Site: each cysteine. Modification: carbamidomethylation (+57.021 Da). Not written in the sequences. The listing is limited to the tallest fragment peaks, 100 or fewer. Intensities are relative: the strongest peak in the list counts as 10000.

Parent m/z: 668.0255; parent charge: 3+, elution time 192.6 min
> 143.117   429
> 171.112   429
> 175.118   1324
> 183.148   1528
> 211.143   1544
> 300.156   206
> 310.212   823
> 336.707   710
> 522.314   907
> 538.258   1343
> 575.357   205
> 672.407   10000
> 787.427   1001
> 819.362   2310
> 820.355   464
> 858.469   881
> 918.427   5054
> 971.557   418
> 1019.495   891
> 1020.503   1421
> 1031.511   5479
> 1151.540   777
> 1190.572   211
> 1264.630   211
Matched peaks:
- y5, 575.36
- y6 +P, 672.41
- y6++, 336.71
- y7 +D, 787.43
- y8 +A, 858.47
- y9 +I, 971.56
- b7, 819.36
- b8 +V, 918.43
- b9 +I, 1031.51
- int. IAD, 300.16
Candidate: AAEERFDVIIADPPAFIK (prob. 90%)
PTMs: none; Precursor error: -1.2 ppm; Share of listed intensity explained: 68%; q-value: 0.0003; Protein: Ribosomal RNA large subunit methyltransferase I (rlmI, Q88CQ3); Stretches of unproven order: A1-D7, P14-K18

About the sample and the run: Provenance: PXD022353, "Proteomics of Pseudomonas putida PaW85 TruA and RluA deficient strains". Species: Pseudomonas putida KT2440. Sample details: strain: PaW85 (KT2440 isogenic); material: whole cells; genotype: truA deletion; medium: M9 glucose + casamino acids; time: mid-log phase. The digestion used trypsin. MS instrument: LTQ Orbitrap XL.